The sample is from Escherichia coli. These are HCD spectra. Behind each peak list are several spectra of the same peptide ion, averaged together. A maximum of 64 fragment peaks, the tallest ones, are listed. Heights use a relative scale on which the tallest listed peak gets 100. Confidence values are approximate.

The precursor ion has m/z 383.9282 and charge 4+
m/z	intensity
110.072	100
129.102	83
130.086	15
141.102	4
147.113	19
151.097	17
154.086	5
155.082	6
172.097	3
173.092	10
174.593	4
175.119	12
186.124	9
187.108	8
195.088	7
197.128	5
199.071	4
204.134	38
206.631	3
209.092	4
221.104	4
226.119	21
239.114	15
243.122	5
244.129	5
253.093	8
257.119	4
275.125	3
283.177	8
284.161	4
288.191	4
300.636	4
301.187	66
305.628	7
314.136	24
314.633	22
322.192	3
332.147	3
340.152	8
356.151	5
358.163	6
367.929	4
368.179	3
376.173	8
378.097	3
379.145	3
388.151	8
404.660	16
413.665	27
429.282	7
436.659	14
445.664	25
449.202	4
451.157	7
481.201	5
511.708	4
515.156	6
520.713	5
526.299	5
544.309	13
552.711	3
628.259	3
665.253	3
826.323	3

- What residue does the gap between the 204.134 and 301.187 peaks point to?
  Gap of 97.053 observed, consistent with residue mass 97.053 for proline (P).

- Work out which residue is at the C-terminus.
  Lysine, written K.

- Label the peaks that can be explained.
  147.11 is y1, 204.13 is y2, 301.19 is y3, 151.10 is y3²⁺, 429.28 is y4, 544.31 is y5, 322.19 is y6²⁺, 239.11 is b2, 376.17 is b3, 257.12 is b4²⁺, 628.26 is b5, 314.63 is b5²⁺, 388.15 is b6²⁺, 445.66 is b7²⁺, 552.71 is b9²⁺, 129.10 is y1-H2O, 130.09 is y1-NH3, 186.12 is y2-H2O, 187.11 is y2-NH3, 283.18 is y3-H2O, 284.16 is y3-NH3, 206.63 is y4-NH3²⁺, 526.30 is y5-H2O, 221.10 is b2-H2O, 358.16 is b3-H2O, 305.63 is b5-H2O²⁺, 379.15 is b6-H2O²⁺, 826.32 is b7-CH4SO, 436.66 is b7-H2O²⁺, 367.93 is prec-CH4SO⁴⁺, 155.08 is internal-PG, 244.13 is internal-DK, 253.09 is internal-HD, 275.13 is internal-HH, 378.10 is internal-DM[+15.9949]D, 515.16 is internal-HDM[+15.9949]D, 110.07 is Imm-H, 368.18 is prec-CH4SO⁴⁺ 13C

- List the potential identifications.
  HTHHDM[+15.9949]DVDKPGK (prob. 99%)

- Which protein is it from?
  Molybdopterin-guanine dinucleotide biosynthesis adapter protein (mobB, P32125), residues 43 to 55.